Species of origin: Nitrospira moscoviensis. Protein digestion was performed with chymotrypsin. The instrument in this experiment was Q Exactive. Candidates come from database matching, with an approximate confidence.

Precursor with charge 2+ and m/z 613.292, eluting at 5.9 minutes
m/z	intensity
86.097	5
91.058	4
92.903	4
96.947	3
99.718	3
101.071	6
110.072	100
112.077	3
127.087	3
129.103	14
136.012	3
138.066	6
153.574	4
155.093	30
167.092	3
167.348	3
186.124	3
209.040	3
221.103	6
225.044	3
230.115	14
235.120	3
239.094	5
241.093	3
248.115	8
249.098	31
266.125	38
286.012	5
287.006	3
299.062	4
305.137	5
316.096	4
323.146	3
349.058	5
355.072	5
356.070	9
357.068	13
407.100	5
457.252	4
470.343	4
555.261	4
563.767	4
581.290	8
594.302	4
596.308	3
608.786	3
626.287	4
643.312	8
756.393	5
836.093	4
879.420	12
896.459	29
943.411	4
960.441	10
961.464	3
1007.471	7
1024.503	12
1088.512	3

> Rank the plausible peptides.
HQGM[Oxidation]LGERAPN (0.99)

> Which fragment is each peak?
{"imm(L/I)": 86.097, "imm(Q)": 101.071, "imm(H)": 110.072, "y2": 230.115, "b2-H2O": 248.115, "b2-NH3": 249.098, "b2": 266.125, "b3-H2O": 305.137, "b3": 323.146, "y4": 457.252, "precursor-CH4SO++": 581.290, "y6-NH3": 626.287, "y6": 643.312, "y7": 756.393, "y9-CH4SO": 896.459, "y9": 960.441, "y10": 1088.512}

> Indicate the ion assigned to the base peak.
The ion imm(H) gives the peak at m/z 110.072; it corresponds to the immonium ion of histidine.

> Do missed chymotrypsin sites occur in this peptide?
1 left uncut: after L5.

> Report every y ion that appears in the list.
y2, y4, y6, y7, y9 and y10.

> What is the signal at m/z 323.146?
Peak m/z 323.146 -> b3: the first 3 residues (HQG), charge 1+.